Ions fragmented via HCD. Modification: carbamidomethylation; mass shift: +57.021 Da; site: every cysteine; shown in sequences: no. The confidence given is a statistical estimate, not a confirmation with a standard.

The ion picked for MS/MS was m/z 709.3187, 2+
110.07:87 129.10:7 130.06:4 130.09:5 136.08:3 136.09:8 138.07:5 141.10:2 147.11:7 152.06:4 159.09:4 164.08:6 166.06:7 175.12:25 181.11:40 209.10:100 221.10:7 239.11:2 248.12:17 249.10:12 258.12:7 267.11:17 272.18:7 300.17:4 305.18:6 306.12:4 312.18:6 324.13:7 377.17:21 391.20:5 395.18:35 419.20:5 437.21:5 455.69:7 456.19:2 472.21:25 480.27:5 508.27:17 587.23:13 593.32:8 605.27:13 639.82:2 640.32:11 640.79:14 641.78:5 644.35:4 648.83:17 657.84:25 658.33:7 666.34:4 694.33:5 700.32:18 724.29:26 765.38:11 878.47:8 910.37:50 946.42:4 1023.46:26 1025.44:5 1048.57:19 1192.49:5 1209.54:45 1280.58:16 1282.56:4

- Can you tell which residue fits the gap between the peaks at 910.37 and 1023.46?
  The spacing comes out at 113.09. That corresponds to leucine or isoleucine (L/I), residue mass 113.08.

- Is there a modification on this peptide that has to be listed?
  The answer is no.

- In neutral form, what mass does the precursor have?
  Mass (neutral) 1416.623 Da, computed as (m/z − 1.00728) × 2.

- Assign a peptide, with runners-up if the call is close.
  HAWIWHDCHR
P(correct): 0.99

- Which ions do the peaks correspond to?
  b2 209.10 | H immonium 110.07 | y6 910.37 | y8 1209.54 | a2 181.11 | b3 395.18 | y5 724.29 | y7 1023.46 | y1 175.12 | y3 472.21 | b3-H2O 377.17 | parent-H2O 2+ 700.32 | b4 508.27 | y9 1280.58 | y9 2+ 640.79 | y4 587.23 | y8 2+ 605.27 | internal-WI-CO 272.18 | internal-AW 258.12 | y6 2+ 455.69 | y2 312.18 | W immonium 159.09 | internal-WI 300.17 | b7 946.42